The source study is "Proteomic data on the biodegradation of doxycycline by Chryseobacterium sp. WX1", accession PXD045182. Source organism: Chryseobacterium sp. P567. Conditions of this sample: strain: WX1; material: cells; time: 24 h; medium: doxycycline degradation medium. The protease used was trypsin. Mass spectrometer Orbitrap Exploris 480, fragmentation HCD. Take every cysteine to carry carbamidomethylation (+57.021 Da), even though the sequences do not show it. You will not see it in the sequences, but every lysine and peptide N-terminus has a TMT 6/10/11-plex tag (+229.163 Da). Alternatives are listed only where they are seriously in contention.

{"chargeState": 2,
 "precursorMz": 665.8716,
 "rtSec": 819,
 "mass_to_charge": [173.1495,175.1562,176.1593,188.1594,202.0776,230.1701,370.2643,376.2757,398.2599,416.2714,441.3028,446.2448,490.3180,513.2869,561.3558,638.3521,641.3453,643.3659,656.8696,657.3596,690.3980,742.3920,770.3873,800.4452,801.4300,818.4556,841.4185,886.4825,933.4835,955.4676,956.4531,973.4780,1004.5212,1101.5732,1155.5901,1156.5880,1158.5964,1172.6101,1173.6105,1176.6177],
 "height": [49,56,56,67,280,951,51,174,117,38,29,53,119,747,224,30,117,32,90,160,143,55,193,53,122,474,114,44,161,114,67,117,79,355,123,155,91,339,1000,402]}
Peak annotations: 376.2757 y1 +K, 490.3180 y2 +N, 561.3558 y3 +A, 690.3980 y4 +E, 818.4556 y5 +Q, 933.4835 y6 +D, 1004.5212 y7 +A, 398.2599 b2 +PA, 513.2869 b3 +D, 641.3453 b4 +Q, 770.3873 b5 +E, 841.4185 b6 +A, 955.4676 b7 +N, 800.4452 y5-H2O, 801.4300 y5-NH3, 370.2643 a2, 742.3920 a5, 656.8696 parent-H2O++, 657.3596 parent-NH3++, 230.1701 whole tag
Proposed sequence: PADQEANK
Probability correct: 99%
Mods: only the fixed ones | Theoretical neutral mass: 1329.7294 Da | Error: -0.6 ppm | Intensity explained: 56% | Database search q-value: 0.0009 | Residues the ladder does not order: none